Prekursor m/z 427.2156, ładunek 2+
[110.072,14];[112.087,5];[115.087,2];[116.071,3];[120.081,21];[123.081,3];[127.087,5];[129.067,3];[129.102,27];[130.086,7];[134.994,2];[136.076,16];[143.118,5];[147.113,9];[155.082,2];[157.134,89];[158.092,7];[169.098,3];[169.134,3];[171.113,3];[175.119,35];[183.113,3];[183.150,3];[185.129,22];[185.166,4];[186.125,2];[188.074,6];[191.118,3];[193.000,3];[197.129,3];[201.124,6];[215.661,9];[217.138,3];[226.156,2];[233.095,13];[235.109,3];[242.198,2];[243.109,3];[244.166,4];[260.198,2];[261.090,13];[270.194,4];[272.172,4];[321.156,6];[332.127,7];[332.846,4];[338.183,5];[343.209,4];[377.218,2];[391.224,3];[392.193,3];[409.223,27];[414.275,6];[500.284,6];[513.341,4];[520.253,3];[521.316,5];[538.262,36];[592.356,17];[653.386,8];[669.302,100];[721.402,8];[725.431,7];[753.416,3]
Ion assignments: 175.12 -> y1 | 338.18 -> y2 | 409.22 -> y3 | 538.26 -> y4 | 669.30 -> y5 | 185.13 -> b2 | 158.09 -> y1-NH3 | 321.16 -> y2-NH3 | 392.19 -> y3-NH3 | 520.25 -> y4-H2O | 157.13 -> a2 | 233.10 -> int. ME-CO | 235.11 -> int. AY | 261.09 -> int. ME | 332.13 -> int. MEA | 112.09 -> imm(R-NH3) | 136.08 -> imm(Y)
Candidate peptides:
- AIMEAYR - very strong, 99%
PTMs: none
Formula: C37H60N10O11S
Theoretical neutral mass: 852.4164 Da
Explained intensity: 60%
Source protein: starch synthase (LOC100825259, I1J204)
Observed mass: 852.417 Da
Order taken from the database: A1-I2

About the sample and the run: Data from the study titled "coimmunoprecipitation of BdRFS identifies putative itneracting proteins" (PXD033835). In terms of species, the sample is from Brachypodium distachyon. The enzyme used for digestion was trypsin. The instrument was Q Exactive HF. Note that fragments of known charge are reported as if singly charged.